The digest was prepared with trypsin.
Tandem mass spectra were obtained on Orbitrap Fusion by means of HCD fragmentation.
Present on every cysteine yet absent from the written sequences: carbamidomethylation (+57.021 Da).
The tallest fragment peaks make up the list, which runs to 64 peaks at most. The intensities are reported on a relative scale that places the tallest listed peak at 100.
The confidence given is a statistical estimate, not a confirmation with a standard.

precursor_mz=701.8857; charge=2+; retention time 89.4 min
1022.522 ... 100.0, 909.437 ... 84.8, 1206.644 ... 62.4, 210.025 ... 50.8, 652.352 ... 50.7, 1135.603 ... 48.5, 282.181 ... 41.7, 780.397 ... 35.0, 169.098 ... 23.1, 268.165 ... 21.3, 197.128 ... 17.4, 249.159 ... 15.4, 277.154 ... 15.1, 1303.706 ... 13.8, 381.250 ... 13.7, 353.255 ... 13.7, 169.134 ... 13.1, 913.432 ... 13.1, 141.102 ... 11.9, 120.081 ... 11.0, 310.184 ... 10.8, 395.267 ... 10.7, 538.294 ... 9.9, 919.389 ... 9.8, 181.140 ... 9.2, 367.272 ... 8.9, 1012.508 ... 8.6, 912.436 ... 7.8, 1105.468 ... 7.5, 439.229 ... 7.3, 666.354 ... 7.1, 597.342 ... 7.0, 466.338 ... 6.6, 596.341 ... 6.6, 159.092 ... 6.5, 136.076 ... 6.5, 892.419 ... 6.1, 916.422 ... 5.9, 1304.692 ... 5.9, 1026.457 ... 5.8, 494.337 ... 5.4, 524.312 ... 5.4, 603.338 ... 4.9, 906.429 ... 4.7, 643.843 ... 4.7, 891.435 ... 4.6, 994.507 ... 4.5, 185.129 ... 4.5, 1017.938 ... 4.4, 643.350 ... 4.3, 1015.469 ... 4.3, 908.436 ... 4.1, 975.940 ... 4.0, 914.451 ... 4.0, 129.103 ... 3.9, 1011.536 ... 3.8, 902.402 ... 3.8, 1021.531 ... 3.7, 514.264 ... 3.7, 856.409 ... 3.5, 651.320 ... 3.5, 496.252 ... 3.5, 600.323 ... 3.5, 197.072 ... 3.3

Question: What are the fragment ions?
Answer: 181.140 y1, 310.184 y2, 439.229 y3, 538.294 y4, 666.354 y5, 780.397 y6, 909.437 y7, 1022.522 y8, 1135.603 y9, 1206.644 y10, 1303.706 y11, 652.352 y11²⁺, 197.128 b2, 268.165 b3, 381.250 b4, 494.337 b5, 891.435 y7-H2O, 892.419 y7-NH3, 643.350 y11-H2O²⁺, 643.843 y11-NH3²⁺, 169.134 a2, 353.255 a4, 466.338 a5, 141.102 int PA-CO, 169.098 int PA, 185.129 int AL, 282.181 int PAL, 395.267 int PALL, 524.312 int PALLE

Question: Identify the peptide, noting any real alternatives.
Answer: VPALLENQVEER[+6.0201]
Reliability: confident

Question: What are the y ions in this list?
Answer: y1, y2, y3, y4, y5, y6, y7, y8, y9, y10 and y11.

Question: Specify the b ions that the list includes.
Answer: b2, b3, b4 and b5.

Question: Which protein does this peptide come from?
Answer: Serine/threonine-protein kinase RIO1 (RIOK1, Q9BRS2), residues 482 to 493.